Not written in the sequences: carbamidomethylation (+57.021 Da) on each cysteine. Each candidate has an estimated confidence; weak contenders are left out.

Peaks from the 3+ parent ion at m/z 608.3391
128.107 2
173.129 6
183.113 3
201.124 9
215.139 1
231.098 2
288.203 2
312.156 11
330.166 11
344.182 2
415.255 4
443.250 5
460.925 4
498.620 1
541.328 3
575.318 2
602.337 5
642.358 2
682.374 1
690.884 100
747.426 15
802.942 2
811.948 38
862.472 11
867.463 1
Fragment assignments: y2 +LR at 288.203, y9 2+ at 541.328, y11 2+ +SD at 642.358, y12 2+ +P at 690.884, y13 2+ +I at 747.426, y13 3+ at 498.620, y14 2+ +E at 811.948, y15 2+ +T at 862.472, y15 3+ at 575.318, b2 +VT at 201.124, b3 +E at 330.166, b4 +I at 443.250, y12-NH3 2+ at 682.374, y14-H2O 2+ at 802.942, b2-H2O at 183.113, b3-H2O at 312.156, a2 at 173.129, a4 at 415.255, precursor-H2O 3+ at 602.337, internal-TE at 231.098, internal-TEI at 344.182
Candidates:
  VTEIPSDLPRNAIELR, probability 90%
PTMs: none | Molecular formula: C79H135N23O26 | Precursor mass error: +0.3 ppm | Explained intensity: 97% | Cleavages seen: 7 of 15

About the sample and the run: Conditions of this sample: run type: standard. The spectra were recorded with HCD fragmentation. Sample: chemically synthesised peptides.